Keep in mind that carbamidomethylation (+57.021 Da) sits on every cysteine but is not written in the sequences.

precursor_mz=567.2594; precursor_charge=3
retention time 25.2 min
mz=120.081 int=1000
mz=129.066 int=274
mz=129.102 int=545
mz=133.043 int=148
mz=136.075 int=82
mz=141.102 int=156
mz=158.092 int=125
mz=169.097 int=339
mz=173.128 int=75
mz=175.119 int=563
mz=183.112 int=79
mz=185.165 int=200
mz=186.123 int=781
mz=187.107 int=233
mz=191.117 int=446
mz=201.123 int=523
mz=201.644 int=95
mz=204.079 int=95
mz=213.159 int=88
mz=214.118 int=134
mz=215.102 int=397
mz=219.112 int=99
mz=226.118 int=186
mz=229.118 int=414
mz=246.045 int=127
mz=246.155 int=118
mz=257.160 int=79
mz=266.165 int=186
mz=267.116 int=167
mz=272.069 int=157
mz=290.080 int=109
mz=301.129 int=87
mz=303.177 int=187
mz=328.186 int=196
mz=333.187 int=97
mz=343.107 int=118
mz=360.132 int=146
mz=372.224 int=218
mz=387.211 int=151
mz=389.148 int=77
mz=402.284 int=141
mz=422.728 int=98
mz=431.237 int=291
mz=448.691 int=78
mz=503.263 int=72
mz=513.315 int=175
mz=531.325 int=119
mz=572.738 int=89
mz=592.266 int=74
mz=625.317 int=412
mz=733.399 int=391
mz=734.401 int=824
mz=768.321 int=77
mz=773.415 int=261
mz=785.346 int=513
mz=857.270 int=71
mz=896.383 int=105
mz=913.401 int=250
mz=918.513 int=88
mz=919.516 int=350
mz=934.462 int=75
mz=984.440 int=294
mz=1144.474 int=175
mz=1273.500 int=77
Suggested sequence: VDIVECAQCGHQQR
Match probability: 99%
PTMs: only the fixed ones
Molecular formula: C67H110N24O24S2
Backbone bonds with an ion: 10 of 13
Precursor neutral mass: 1698.756 Da
Fragment annotation:
mz=120.081 int=1000 "n/a"
mz=129.066 int=274 "n/a"
mz=129.102 int=545 "n/a"
mz=133.043 int=148 "immonium C(cam)"
mz=136.075 int=82 "n/a"
mz=141.102 int=156 "n/a"
mz=158.092 int=125 "y1-17"
mz=169.097 int=339 "n/a"
mz=173.128 int=75 "n/a"
mz=175.119 int=563 "y1"
mz=183.112 int=79 "n/a"
mz=185.165 int=200 "n/a"
mz=186.123 int=781 "n/a"
mz=187.107 int=233 "a2"
mz=191.117 int=446 "n/a"
mz=201.123 int=523 "n/a"
mz=201.644 int=95 "n/a"
mz=204.079 int=95 "n/a"
mz=213.159 int=88 "n/a"
mz=214.118 int=134 "n/a"
mz=215.102 int=397 "b2"
mz=219.112 int=99 "n/a"
mz=226.118 int=186 "n/a"
mz=229.118 int=414 "n/a"
mz=246.045 int=127 "n/a"
mz=246.155 int=118 "n/a"
mz=257.160 int=79 "n/a"
mz=266.165 int=186 "n/a"
mz=267.116 int=167 "n/a"
mz=272.069 int=157 "n/a"
mz=290.080 int=109 "n/a"
mz=301.129 int=87 "n/a"
mz=303.177 int=187 "y2"
mz=328.186 int=196 "b3"
mz=333.187 int=97 "n/a"
mz=343.107 int=118 "n/a"
mz=360.132 int=146 "internal-CAQ"
mz=372.224 int=218 "n/a"
mz=387.211 int=151 "n/a"
mz=389.148 int=77 "internal-VEC"
mz=402.284 int=141 "n/a"
mz=422.728 int=98 "n/a"
mz=431.237 int=291 "y3"
mz=448.691 int=78 "y7-17^2"
mz=503.263 int=72 "n/a"
mz=513.315 int=175 "n/a"
mz=531.325 int=119 "n/a"
mz=572.738 int=89 "y9^2"
mz=592.266 int=74 "n/a"
mz=625.317 int=412 "y5"
mz=733.399 int=391 "n/a"
mz=734.401 int=824 "n/a"
mz=768.321 int=77 "y6-17"
mz=773.415 int=261 "n/a"
mz=785.346 int=513 "y6"
mz=857.270 int=71 "n/a"
mz=896.383 int=105 "y7-17"
mz=913.401 int=250 "y7"
mz=918.513 int=88 "n/a"
mz=919.516 int=350 "n/a"
mz=934.462 int=75 "n/a"
mz=984.440 int=294 "y8"
mz=1144.474 int=175 "y9"
mz=1273.500 int=77 "n/a"

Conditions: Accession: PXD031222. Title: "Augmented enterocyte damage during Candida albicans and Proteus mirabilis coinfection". The study covers Candida albicans and Proteus mirabilis HI4320. The sample: strain: HI4320; medium: KBM cell culture medium; treatment: none (unconditioned medium); time: 5 h. Digest: trypsin. Recorded on Q Exactive HF.